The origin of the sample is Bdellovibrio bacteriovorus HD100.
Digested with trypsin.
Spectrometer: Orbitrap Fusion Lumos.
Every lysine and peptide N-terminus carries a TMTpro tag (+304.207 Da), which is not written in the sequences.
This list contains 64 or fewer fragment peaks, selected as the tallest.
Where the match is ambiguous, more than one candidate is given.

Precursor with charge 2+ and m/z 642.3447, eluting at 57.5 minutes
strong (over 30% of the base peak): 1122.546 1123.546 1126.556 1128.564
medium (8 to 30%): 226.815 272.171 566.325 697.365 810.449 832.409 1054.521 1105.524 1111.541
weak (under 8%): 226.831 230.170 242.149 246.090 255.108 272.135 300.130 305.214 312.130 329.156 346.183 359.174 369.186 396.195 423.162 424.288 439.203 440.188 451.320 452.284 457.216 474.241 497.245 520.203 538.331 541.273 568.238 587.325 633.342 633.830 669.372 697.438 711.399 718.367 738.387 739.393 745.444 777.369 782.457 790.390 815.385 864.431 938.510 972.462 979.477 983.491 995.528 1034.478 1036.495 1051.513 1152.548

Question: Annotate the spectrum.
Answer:
  697.365 b3
  566.325 b2
  810.449 b4
  832.409 y7
  633.830 precursor-NH3++
  452.284 b1
  669.372 a3
  938.510 b5
  272.135 y2-NH3
  346.183 y3
  474.241 y4
  718.367 y6
  305.214 whole tag
  457.216 y4-NH3
  587.325 y5
  424.288 a1
  633.342 precursor-H2O++
  815.385 y7-NH3
  329.156 y3-NH3
  782.457 a4
  359.174 int(NMI)
  995.528 b6
  538.331 a2
  300.130 int(QGN)

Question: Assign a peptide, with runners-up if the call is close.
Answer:
#1 FNMIQGNR	0.99

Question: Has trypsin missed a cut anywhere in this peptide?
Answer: Count: 0.

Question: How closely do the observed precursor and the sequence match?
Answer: Computed m/z 642.3461, giving -2.2 ppm error.

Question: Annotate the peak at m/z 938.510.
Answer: m/z 938.510 represents b5, namely the first 5 residues (FNMIQ), charge 1+.

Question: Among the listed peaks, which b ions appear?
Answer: b1, b2, b3, b4, b5 and b6.